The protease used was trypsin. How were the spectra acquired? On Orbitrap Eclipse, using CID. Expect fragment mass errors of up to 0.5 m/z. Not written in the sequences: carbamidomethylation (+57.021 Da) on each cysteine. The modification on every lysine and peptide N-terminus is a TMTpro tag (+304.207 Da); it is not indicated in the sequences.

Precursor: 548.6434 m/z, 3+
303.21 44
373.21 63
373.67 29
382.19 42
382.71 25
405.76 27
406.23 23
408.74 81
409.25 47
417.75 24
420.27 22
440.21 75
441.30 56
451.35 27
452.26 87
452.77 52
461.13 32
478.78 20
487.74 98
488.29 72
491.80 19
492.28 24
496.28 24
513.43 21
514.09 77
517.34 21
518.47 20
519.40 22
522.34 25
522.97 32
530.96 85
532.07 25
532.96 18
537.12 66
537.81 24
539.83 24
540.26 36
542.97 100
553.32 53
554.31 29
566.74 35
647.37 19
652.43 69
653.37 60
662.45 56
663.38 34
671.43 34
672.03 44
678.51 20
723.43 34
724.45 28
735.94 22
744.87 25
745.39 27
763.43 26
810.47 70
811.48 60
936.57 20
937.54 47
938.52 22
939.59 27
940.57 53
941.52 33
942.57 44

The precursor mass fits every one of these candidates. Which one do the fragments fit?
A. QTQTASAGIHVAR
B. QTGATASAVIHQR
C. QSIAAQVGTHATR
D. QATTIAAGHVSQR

Pick B, QTGATASAVIHQR. b and y ions matched in the spectrum: 8 for A, 12 for B, 1 for C and 3 for D.

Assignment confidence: very strong, 99%
Ions assigned:
303.21 → y2
405.76 → y7++
417.75 → b6++
440.21 → y3
461.13 → b7++
491.80 → y9++
517.34 → b2-NH3
542.97 → precursor-H2O+++
553.32 → y4
652.43 → y5
662.45 → b4
671.43 → b11++
723.43 → y6
745.39 → b5-H2O
763.43 → b5
810.47 → y7